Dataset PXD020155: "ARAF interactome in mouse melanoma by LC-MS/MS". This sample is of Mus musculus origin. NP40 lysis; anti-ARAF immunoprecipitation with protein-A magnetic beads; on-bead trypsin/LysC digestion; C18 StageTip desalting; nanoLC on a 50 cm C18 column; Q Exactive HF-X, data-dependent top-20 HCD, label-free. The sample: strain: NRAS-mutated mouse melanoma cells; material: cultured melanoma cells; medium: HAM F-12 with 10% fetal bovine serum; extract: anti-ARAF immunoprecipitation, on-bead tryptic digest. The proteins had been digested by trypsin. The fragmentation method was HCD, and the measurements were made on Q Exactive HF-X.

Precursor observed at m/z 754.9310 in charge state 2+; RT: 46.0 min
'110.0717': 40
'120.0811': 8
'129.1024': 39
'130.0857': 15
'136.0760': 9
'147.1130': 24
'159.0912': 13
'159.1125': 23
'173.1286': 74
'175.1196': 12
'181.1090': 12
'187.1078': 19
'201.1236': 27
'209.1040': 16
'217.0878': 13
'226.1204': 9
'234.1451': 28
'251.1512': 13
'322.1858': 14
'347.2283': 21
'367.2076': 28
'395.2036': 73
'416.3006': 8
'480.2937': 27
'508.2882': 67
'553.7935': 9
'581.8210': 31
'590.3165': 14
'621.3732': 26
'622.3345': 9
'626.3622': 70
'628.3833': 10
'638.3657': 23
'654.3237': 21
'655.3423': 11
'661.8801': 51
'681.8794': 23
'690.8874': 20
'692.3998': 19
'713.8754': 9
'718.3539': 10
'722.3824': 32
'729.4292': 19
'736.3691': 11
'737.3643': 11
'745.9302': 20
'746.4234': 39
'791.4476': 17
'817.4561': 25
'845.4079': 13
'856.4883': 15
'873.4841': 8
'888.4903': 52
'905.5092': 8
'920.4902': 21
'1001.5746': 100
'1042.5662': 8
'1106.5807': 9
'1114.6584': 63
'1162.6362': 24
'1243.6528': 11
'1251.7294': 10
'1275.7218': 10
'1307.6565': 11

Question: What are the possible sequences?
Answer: SVAHLLAARQDLSK
Confidence in the match: confident

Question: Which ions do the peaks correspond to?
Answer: 110.07 -> H immonium | 129.10 -> y1-H2O+ | 130.09 -> y1-NH3+ | 147.11 -> y1+ | 159.11 -> a2+ | 173.13 -> LS-CO internal | 181.11 -> AH-CO internal | 187.11 -> b2+ | 201.12 -> LS internal | 209.10 -> AH internal | 234.15 -> y2+ | 251.15 -> HL internal | 322.19 -> AHL internal | 347.23 -> y3+ | 367.21 -> a4+ | 395.20 -> b4+ | 480.29 -> a5+ | 508.29 -> b5+ | 581.82 -> b11++ | 590.32 -> y5+ | 621.37 -> b6+ | 626.36 -> y11++ | 638.37 -> b12++ | 661.88 -> y12++ | 681.88 -> b13++ | 745.93 -> p-H2O++ | 746.42 -> y6+ | 817.46 -> y7+ | 888.49 -> y8+ | 1001.57 -> y9+ | 1114.66 -> y10+ | 1162.64 -> b11+ | 1251.73 -> y11+ | 1275.72 -> b12+

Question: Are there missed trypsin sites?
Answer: 1 left uncut: after R9.

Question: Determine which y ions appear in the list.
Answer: y1, y2, y3, y5, y6, y7, y8, y9, y10, y11 and y12.

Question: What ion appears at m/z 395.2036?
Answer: The peak at m/z 395.2036 is the ion b4+, which here means the first 4 residues (SVAH), charge 1+.

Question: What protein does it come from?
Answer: Protein FAM98A (Fam98a, Q3TJZ6), residues 264 to 277.